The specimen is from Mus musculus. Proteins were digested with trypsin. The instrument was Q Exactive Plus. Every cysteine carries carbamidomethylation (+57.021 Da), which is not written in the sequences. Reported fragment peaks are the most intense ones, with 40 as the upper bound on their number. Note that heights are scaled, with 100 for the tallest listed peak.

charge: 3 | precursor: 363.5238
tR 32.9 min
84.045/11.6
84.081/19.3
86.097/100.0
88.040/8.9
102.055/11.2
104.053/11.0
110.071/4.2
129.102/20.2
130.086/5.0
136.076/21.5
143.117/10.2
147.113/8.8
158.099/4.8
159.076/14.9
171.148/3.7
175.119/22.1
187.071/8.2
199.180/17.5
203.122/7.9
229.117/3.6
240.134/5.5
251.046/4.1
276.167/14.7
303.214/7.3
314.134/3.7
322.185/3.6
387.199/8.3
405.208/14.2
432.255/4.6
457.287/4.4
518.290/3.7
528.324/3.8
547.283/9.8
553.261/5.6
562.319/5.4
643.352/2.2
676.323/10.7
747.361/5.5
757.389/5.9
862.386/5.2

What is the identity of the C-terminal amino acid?
Arginine [R].

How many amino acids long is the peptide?
The peptide has 9 residues.

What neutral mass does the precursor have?
1087.550 Da, obtained as 3 × (m/z − 1.00728).

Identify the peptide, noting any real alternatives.
LIDAEDEKR
Confidence: confident

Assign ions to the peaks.
y1 +R (175.12), y2 +K (303.21), y3 +E (432.26), y4 +D (547.28), y5 +E (676.32), y6 +A (747.36), y7 +D (862.39), a2 (199.18), int. DA-CO (159.08), int. DA (187.07), int. ID (229.12), immonium E-H2O (84.05), immonium K-NH3 (84.08), immonium L/I (86.10), immonium D (88.04), immonium E (102.06)

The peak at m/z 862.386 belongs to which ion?
What appears at m/z 862.386 is y7, namely the last 7 residues (DAEDEKR), charge 1+.

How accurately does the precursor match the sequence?
Error in ppm: -1.3 (calculated m/z 363.5243).

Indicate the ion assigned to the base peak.
Assignment for m/z 86.097: immonium L/I, i.e. the immonium ion of leucine or isoleucine.